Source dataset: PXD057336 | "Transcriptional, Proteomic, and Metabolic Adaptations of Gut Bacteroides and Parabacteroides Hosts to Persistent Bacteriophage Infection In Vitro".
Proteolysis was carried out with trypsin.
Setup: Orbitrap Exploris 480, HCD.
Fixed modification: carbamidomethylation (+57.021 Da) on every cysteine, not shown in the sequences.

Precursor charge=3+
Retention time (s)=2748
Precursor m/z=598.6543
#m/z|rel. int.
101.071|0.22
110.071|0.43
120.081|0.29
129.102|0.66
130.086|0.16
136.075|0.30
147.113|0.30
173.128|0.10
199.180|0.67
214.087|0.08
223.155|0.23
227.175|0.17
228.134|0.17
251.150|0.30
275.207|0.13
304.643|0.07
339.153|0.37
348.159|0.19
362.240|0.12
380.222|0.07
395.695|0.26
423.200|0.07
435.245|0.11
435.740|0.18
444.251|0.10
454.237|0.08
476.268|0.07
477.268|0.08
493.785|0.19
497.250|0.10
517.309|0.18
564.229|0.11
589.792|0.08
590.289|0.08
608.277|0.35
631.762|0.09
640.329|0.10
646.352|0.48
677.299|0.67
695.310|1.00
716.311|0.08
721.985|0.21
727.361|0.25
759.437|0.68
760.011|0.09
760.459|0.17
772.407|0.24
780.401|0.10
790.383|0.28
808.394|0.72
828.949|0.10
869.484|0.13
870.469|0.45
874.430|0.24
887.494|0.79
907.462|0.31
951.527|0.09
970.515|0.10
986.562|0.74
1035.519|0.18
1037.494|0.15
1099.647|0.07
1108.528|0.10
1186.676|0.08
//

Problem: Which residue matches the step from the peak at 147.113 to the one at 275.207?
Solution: The distance between the peaks is 128.094, which fits the residue mass of lysine (K), 128.095.

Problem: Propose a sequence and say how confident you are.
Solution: HLGDGQSIVQIENQKK (confidence 99%)

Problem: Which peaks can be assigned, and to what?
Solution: {"y1": 147.113, "y2": 275.207, "y4": 517.309, "y5": 646.352, "y6": 759.437, "y6++": 380.222, "y7": 887.494, "y7++": 444.251, "y8": 986.562, "y8++": 493.785, "y9": 1099.647, "y10": 1186.676, "y14++": 772.407, "y15++": 828.949, "b2": 251.150, "b4": 423.200, "b6": 608.277, "b6++": 304.643, "b7": 695.310, "b7++": 348.159, "b8": 808.394, "b9": 907.462, "b9++": 454.237, "b10": 1035.519, "y1-H2O": 129.102, "y1-NH3": 130.086, "y7-H2O": 869.484, "y7-NH3": 870.469, "y7-H2O++": 435.245, "y7-NH3++": 435.740, "b7-H2O": 677.299, "b7-H2O++": 339.153, "b8-H2O": 790.383, "b8-H2O++": 395.695, "a2": 223.155, "a8": 780.401, "int(VQ)": 228.134, "immonium Q": 101.071, "immonium H": 110.071}
Probably mixed in: IIGDNTDKHCQAYFSYDSKK (4+), giving b2 227.175, y3 362.240, y4 477.268, y5 640.329, y6 727.361, y7 874.430, y8 1037.494, y9 1108.528